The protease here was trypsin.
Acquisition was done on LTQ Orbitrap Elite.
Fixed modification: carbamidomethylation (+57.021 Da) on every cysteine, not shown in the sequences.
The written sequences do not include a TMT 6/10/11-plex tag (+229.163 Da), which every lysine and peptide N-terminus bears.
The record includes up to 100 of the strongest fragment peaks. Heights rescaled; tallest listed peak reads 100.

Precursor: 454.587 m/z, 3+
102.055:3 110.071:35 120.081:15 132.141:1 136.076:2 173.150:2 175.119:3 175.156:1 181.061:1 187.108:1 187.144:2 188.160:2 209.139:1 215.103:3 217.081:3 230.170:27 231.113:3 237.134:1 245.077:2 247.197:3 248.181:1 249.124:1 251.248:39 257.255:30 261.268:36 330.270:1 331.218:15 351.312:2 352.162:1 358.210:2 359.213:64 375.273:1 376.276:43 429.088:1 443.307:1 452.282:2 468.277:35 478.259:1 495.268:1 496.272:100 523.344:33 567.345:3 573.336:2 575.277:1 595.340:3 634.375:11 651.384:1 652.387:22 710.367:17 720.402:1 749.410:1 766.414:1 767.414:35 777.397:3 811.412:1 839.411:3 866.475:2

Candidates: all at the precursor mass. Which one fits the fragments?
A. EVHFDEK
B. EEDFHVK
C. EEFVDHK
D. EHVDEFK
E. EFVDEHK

D - EHVDEFK.

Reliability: 0.99
Annotation:
* 102.055 = E immonium
* 110.071 = H immonium
* 120.081 = F immonium
* 187.108 = internal VD-CO
* 209.139 = internal HV-CO
* 215.103 = internal VD
* 217.081 = internal DE-CO
* 230.170 = cleaved tag
* 237.134 = internal HV
* 245.077 = internal DE
* 331.218 = a1
* 352.162 = internal HVD
* 359.213 = b1
* 376.276 = y1
* 468.277 = a2
* 478.259 = b2-H2O
* 496.272 = b2
* 523.344 = y2
* 567.345 = a3
* 595.340 = b3
* 634.375 = y3-H2O
* 652.387 = y3
* 710.367 = b4
* 749.410 = y4-H2O
* 767.414 = y4
* 811.412 = a5
* 839.411 = b5
* 866.475 = y5